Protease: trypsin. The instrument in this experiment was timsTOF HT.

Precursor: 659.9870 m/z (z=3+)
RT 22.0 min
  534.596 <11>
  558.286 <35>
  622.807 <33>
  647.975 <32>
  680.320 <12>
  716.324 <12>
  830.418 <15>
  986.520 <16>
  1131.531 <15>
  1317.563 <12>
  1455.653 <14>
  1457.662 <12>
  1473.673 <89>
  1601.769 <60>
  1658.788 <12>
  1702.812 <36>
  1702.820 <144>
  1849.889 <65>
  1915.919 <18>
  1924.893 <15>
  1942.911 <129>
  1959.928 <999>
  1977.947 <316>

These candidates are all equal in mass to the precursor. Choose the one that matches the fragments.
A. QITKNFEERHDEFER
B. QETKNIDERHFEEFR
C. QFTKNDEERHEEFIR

C - QFTKNDEERHEEFIR. The b and y ions that match come to 1 for A, 1 for B and 9 for C.

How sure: 0.99
Fragment annotation: 1977.947 = parent, 1473.673 = y_11, 1849.889 = y_14, 1601.769 = y_12, 1702.812 = y_13, 558.286 = y_8(2+), 622.807 = y_9(2+), 986.520 = y_7, 830.418 = y_6, 1455.653 = y_11-18, 680.320 = y_10(2+), 534.596 = y_12(3+)